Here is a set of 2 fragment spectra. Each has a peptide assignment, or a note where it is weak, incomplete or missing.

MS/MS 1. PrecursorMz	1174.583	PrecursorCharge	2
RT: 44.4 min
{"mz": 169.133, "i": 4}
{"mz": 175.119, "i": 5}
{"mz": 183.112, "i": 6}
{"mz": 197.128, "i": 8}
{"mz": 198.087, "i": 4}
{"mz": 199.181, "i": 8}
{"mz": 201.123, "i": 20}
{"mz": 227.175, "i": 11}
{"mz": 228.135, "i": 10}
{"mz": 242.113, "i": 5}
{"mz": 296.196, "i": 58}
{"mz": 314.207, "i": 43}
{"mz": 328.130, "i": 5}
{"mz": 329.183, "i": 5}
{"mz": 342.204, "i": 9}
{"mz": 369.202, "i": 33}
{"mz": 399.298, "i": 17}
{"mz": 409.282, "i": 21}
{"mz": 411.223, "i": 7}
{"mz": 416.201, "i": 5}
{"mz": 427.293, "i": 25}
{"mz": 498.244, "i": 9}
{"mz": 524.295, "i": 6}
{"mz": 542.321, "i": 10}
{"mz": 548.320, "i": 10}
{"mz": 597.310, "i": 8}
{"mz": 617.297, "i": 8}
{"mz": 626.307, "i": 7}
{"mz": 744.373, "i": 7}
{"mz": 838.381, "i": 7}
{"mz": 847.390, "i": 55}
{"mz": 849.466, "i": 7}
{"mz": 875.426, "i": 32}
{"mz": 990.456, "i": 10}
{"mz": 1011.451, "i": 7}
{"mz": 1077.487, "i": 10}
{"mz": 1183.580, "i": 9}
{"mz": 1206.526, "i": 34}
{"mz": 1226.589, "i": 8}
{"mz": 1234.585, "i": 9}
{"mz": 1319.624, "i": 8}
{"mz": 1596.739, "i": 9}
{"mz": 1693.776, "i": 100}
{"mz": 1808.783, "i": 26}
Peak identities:
175.119  y1
183.112  b2-H2O
199.181  internal LL-CO
201.123  b2
227.175  internal LL
242.113  internal PGS
296.196  b3-H2O
314.207  b3
342.204  internal LLD
369.202  y2
399.298  a4
409.282  b4-H2O
427.293  b4
498.244  y3
597.310  y4
617.297  internal PGSFVE
744.373  y5
838.381  y14-H2O^2
847.390  y14^2
875.426  y6
990.456  y7
1077.487  y8
1206.526  y9
1596.739  y13
1693.776  y14
1808.783  y15
Peptide call: ISLLLDPGSFVESDMFVEH(+57.02)R [good]
Calculated monoisotopic mass: 2347.1518 Da | Bond coverage: 15 of 19

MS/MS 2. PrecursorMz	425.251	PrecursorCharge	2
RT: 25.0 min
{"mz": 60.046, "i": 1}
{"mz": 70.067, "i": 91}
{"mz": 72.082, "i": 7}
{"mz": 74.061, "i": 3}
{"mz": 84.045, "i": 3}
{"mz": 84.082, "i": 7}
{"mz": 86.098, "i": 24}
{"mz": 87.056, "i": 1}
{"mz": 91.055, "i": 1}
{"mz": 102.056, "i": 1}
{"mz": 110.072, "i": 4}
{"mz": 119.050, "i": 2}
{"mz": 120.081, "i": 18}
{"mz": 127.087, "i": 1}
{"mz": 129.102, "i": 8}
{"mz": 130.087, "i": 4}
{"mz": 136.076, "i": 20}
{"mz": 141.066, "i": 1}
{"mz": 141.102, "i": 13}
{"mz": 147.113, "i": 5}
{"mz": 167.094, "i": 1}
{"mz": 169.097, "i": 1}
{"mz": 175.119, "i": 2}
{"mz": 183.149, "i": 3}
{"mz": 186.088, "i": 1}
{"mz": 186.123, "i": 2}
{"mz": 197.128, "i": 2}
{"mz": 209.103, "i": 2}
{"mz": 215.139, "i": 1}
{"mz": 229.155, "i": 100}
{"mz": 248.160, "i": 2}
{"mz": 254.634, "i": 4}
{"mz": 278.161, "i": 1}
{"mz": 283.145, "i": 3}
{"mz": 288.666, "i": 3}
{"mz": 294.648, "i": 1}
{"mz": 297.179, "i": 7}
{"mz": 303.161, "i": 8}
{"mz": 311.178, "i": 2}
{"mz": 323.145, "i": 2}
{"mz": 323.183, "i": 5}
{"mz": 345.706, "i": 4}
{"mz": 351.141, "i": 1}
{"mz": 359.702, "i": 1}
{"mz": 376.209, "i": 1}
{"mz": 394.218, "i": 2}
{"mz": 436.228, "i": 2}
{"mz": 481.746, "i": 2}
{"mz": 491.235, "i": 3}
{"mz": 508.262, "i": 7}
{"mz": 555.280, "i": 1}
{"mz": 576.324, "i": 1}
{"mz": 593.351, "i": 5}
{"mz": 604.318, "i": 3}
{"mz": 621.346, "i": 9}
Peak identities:
70.067  immonium P
84.082  immonium K-NH3
86.098  immonium L/I
87.056  immonium N
110.072  immonium H
186.088  internal AN
229.155  y2
254.634  b4^2
311.178  b5^2
323.183  b2
359.702  b6^2
376.209  b3-H2O
394.218  b3
491.235  b4-NH3
508.262  b4
593.351  a5
604.318  b5-NH3
621.346  b5
Peptide call: KH(+57.02)ANIPL [speculative]; else K(+57.02)HANIPL [speculative]; else (+57.02)-KHANIPL [speculative]
Localization is not certain.

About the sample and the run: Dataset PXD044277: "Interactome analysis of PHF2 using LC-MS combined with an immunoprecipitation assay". Species sampled: Homo sapiens. Recorded for this sample: strain: HepG2; material: cells; genotype: overexpression of Flag/SBP-tagged PHF2; extract: streptavidin affinity pull-down; treatment: bait: Flag/SBP-PHF2. The digesting enzyme was trypsin. Mass spectrometer Q Exactive, fragmentation HCD.